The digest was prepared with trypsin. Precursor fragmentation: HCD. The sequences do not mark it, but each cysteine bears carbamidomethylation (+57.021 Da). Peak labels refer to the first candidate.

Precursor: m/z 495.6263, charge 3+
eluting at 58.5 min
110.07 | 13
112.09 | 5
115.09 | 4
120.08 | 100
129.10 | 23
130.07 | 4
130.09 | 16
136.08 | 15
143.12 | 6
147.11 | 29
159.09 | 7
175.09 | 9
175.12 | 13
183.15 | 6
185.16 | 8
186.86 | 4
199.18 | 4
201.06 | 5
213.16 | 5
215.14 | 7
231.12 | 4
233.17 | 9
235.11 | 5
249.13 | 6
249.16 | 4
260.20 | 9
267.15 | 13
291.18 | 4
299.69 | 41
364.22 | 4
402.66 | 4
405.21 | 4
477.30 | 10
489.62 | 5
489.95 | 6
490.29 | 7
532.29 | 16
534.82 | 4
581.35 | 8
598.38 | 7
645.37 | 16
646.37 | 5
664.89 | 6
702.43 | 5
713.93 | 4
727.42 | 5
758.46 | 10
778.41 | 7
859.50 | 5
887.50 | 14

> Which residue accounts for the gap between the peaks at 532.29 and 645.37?
The match is leucine or isoleucine (L/I): gap 113.08, residue mass 113.08.

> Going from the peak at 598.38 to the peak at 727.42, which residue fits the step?
A residue mass of 129.04, that of glutamate (E), matches the observed gap of 129.04.

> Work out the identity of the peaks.
y1 175.12, y5 598.38, y5 2+ 299.69, y6 727.42, y6 2+ 364.22, y8 2+ 477.30, y11 2+ 664.89, b4 532.29, b5 645.37, b6 758.46, b7 887.50, y5-NH3 581.35, y5-NH3 2+ 291.18, precursor-NH3 3+ 489.95, Imm-R-NH3 112.09, Imm-F 120.08

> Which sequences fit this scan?
RFLDLLEPLGRR, probability 0.99

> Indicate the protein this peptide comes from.
Spectrin beta chain, erythrocytic (SPTB, P11277, Homo sapiens), residues 1459 to 1470 (not unique: other genes encoding it, 1).

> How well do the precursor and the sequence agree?
The calculated m/z comes out at 495.6281, for an error of -3.5 ppm.

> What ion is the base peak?
Ion: Imm-F. m/z: 120.08. Corresponds to the immonium ion of phenylalanine.